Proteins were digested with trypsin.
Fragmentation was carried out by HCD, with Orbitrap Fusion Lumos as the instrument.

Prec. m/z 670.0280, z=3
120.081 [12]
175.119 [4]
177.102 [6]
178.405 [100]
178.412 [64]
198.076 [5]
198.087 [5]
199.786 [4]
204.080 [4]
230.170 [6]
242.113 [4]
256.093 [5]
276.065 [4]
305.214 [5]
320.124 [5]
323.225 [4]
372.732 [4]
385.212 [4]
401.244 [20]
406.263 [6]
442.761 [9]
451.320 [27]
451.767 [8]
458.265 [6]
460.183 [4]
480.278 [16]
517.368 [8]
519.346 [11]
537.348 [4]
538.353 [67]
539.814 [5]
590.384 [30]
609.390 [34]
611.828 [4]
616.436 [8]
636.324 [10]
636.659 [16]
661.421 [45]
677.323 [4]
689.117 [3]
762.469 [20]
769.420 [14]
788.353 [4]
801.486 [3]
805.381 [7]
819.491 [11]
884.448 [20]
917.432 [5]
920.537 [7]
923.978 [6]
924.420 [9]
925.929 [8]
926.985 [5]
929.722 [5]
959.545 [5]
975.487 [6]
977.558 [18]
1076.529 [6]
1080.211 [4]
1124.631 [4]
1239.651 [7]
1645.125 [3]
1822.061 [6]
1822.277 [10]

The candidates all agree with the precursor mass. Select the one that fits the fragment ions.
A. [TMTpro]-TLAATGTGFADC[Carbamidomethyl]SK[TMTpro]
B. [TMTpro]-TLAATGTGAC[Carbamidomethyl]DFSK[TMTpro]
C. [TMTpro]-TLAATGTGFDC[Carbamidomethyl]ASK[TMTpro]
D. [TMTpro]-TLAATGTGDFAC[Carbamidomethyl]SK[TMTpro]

(C)
Matched b and y ion counts: 12 for A, 10 for B, 16 for C and 13 for D.

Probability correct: 0.99
Fragment ions:
* 120.081 = imm. F
* 276.065 = int. DC[Carbamidomethyl]
* 305.214 = tag ion
* 320.124 = int. GFD
* 385.212 = y4++
* 406.263 = b1+
* 451.320 = y1+
* 519.346 = b2+
* 538.353 = y2+
* 590.384 = b3+
* 609.390 = y3+
* 661.421 = b4+
* 762.469 = b5+
* 769.420 = y4+
* 801.486 = b6-H2O+
* 819.491 = b6+
* 884.448 = y5+
* 920.537 = b7+
* 959.545 = b8-H2O+
* 977.558 = b8+
* 1124.631 = b9+
* 1239.651 = b10+